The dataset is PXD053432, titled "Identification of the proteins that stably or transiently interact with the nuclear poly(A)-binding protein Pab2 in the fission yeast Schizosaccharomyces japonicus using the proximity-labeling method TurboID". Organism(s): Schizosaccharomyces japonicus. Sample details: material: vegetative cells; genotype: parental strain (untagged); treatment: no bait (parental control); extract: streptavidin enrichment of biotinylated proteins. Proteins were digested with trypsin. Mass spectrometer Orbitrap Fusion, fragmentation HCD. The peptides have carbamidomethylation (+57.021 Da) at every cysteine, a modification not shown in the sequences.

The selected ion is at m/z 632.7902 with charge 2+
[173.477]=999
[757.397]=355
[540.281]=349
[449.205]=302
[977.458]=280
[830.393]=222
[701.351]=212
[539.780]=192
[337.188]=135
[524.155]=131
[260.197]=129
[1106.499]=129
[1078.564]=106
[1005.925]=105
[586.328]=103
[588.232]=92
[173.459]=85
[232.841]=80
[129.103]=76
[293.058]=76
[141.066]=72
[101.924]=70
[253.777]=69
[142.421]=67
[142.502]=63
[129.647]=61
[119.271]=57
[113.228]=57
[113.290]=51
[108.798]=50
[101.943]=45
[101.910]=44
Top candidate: GTEFEDYYLK
Certainty: 0.99
Elemental formula: C59H81N11O20; Calculated mass: 1263.5659 Da; Error: -0.1 ppm; Intensity explained: 25%; Bonds covered: 6 of 9; Protein: RNA helicase (ste13, B6K3H3); Taxon: Schizosaccharomyces japonicus; Order not shown by the fragments: G1-T2, L9-K10
Fragment annotation: 129.10 y1-H2O | 141.07 b2-H2O | 260.20 y2 | 586.33 y4 | 701.35 y5 | 830.39 y6 | 977.46 y7 | 1106.50 y8